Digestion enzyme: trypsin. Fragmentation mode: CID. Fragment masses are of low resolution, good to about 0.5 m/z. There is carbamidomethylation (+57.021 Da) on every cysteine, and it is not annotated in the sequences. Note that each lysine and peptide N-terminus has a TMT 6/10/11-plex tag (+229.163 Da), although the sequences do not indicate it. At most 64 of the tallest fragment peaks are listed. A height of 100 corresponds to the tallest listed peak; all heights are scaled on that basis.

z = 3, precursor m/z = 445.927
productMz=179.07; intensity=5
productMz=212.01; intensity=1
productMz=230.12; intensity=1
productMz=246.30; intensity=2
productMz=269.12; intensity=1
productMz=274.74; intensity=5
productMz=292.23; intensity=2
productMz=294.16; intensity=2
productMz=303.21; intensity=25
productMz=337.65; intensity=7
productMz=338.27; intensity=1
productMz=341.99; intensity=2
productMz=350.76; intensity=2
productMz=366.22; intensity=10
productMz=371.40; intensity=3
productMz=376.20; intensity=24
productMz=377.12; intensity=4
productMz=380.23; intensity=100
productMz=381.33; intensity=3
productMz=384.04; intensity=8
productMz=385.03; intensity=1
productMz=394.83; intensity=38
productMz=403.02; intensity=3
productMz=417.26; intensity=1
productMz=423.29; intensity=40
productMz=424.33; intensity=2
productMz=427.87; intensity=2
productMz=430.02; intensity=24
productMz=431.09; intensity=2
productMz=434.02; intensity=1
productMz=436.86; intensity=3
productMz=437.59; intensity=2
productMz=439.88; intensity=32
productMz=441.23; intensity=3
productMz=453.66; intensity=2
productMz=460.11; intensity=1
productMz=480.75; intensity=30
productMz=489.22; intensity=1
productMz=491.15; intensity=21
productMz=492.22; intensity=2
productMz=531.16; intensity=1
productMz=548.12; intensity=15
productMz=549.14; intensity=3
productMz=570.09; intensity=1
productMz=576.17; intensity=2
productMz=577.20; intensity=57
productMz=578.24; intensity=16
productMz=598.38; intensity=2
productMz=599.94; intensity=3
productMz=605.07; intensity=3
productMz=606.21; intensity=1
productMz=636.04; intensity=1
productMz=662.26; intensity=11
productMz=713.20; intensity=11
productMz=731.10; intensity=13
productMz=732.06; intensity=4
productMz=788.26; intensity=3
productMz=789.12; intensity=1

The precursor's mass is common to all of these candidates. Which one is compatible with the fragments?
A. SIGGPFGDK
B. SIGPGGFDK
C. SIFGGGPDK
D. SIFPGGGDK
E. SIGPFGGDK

D, that is, SIFPGGGDK.

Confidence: 99%
Explained peaks:
376.20	y1
491.15	y2
548.12	y3
274.74	y3^2
605.07	y4
303.21	y4^2
662.26	y5
380.23	y6^2
430.02	b2
577.20	b3
337.65	b4^2
731.10	b5
366.22	b5^2
788.26	b6
394.83	b6^2
423.29	b7^2
480.75	b8^2
713.20	b5-H2O
439.88	parent-H2O^3
377.12	y1 13C
431.09	b2 13C
492.22	y2 13C
578.24	b3 13C
606.21	y4 13C
732.06	b5 13C
789.12	b6 13C